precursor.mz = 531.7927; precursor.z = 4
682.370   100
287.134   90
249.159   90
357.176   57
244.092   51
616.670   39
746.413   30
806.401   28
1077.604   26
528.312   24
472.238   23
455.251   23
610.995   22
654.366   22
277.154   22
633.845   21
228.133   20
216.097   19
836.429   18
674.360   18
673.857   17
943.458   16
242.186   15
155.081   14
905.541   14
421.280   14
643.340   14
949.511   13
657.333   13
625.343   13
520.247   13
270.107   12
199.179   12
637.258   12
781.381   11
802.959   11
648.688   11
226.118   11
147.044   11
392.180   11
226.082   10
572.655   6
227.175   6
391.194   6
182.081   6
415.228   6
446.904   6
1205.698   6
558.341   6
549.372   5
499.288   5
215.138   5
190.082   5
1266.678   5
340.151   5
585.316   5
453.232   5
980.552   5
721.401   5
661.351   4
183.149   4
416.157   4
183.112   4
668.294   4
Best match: YLNEIKPPIIHYDLKPGN
Match probability: 99%
PTMs: none
Explained intensity: 77%
Bond coverage: 15 of 17
Neutral mass: 2123.142 Da
Explained peaks:
m/z 682.370: y12(2+)
m/z 287.134: y3
m/z 249.159: a2
m/z 357.176: int. LNE
m/z 244.092: int. NE
m/z 616.670: y16(3+)
m/z 746.413: y13(2+)
m/z 806.401: y7
m/z 528.312: y5
m/z 472.238: y8(2+)
m/z 455.251: y12(3+)
m/z 654.366: y17(3+)
m/z 277.154: b2
m/z 633.845: y11(2+)
m/z 228.133: int. LN
m/z 216.097: int. NE-CO
m/z 674.360: y12-NH3(2+) M+1
m/z 673.857: y12-NH3(2+)
m/z 943.458: y8
m/z 242.186: int. IK
m/z 155.081: int. PG
m/z 421.280: int. PPII
m/z 643.340: y6
m/z 270.107: y3-NH3
m/z 199.179: int. II-CO
m/z 802.959: y14(2+)
m/z 392.180: int. YDL
m/z 226.082: int. NE-H2O
m/z 227.175: int. II
m/z 391.194: b3
m/z 415.228: y4
m/z 558.341: int. PPIIH
m/z 190.082: y2
m/z 1266.678: y11
m/z 585.316: y10(2+)
m/z 721.401: int. PPIIHY
m/z 416.157: int. HYD

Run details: Sample from Homo sapiens. Fragmentation | HCD.